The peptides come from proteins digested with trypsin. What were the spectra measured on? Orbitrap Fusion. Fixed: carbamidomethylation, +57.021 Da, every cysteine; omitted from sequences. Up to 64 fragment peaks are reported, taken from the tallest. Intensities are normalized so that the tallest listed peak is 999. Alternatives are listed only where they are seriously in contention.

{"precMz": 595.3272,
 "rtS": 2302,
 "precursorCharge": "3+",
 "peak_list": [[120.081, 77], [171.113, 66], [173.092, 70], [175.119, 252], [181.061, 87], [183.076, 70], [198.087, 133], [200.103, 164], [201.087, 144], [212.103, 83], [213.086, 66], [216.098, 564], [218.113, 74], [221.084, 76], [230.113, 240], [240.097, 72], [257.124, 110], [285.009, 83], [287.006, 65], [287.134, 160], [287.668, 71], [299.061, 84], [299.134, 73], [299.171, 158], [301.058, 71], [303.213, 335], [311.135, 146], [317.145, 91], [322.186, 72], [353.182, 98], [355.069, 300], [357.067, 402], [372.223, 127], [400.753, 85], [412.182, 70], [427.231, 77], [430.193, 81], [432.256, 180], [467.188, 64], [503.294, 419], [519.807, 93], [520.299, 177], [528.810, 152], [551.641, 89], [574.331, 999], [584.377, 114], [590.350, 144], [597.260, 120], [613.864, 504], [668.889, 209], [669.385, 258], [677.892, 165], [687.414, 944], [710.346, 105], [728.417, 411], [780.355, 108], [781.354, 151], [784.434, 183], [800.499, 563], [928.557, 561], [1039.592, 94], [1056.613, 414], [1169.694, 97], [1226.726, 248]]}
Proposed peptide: [Acetyl]-ASQTQGIQQLLAAEKR
Est. probability: 99%
Calculated mass: 1782.9588 Da | Error: +0.5 ppm | Share of listed intensity explained: 78% | Measured neutral mass: 1782.960 Da | Order not fixed by the main ion series: A1-S2
Fragment matches: internal-GI at 171.11, a2 at 173.09, y1 at 175.12, b2-H2O at 183.08, internal-SQ-H2O at 198.09, b2 at 201.09, internal-QT-H2O at 212.10, internal-SQ at 216.10, internal-QT at 230.11, internal-QQ at 257.12, internal-TQG at 287.13, y5^2 at 287.67, internal-SQT-H2O at 299.13, internal-QGI at 299.17, y2 at 303.21, b3-H2O at 311.14, internal-SQT at 317.15, y7^2 at 400.75, b4-H2O at 412.18, internal-QGIQ at 427.23, b4 at 430.19, y3 at 432.26, y4 at 503.29, y9-H2O^2 at 519.81, y9-NH3^2 at 520.30, y9^2 at 528.81, y5 at 574.33, b6-H2O at 597.26, y11^2 at 613.86, y12-H2O^2 at 668.89, y12-NH3^2 at 669.39, y12^2 at 677.89, y6 at 687.41, b7-H2O at 710.35, y13^2 at 728.42, y7 at 800.50, y8 at 928.56, y9-NH3 at 1039.59, y9 at 1056.61, y10 at 1169.69, y11 at 1226.73